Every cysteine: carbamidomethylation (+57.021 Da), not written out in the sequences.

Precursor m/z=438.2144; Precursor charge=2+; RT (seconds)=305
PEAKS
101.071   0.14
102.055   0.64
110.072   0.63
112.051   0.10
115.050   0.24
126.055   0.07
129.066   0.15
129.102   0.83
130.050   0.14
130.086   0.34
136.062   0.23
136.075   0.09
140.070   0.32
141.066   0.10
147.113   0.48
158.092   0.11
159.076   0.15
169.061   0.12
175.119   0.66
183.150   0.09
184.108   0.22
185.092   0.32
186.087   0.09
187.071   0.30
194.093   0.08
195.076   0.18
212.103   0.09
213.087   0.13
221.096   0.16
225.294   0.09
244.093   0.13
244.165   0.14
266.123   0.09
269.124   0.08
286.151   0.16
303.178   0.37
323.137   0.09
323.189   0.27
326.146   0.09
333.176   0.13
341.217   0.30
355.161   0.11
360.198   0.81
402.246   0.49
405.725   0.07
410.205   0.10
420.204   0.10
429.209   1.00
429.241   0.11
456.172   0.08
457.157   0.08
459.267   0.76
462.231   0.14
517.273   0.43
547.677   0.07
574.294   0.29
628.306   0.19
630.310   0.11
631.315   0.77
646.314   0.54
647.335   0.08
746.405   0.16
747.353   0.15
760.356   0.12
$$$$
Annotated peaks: y1 +R (175.119); y2 +Q (303.178); y3 +V (402.246); y4 +D (517.273); y5 +E (646.314); y1-NH3 (158.092); y2-NH3 (286.151); y5-H2O (628.306); b2-H2O (212.103); b2-NH3 (213.087); b4-H2O (456.172); b4-NH3 (457.157); a1 (101.071); p-H2O++ (429.209); E immonium (102.055)
Sequence: QTEDVQR 0.99
Modifications: none
Molecular formula: C34H58N12O15
Theoretical neutral mass: 874.4145 Da
Error: -0.2 ppm
Share of listed intensity explained: 32%
Precursor neutral mass: 874.414 Da
Stretches of unproven order: Q1-T2
Probable co-eluting peptide: GGEGDVGQR, 2+, precursor 437.70. Ions: b2 (115.050); b3 (244.093); y3 (360.198); y4 (459.267); y5 (574.294); y6 (631.315); y7 (760.356)

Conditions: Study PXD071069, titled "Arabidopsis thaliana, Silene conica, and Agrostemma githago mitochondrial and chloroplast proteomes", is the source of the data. Experimental condition: organism: Arabidopsis thaliana; strain: Col-0; material: purified chloroplasts from rosette leaves; time: about 9 weeks after sowing; medium: potting mix, short day (10 h light); extract: PreOmics iST lysis, S-trap tryptic digest. The enzyme used for digestion was trypsin. The spectra come from Q Exactive HF, and fragmentation was by HCD.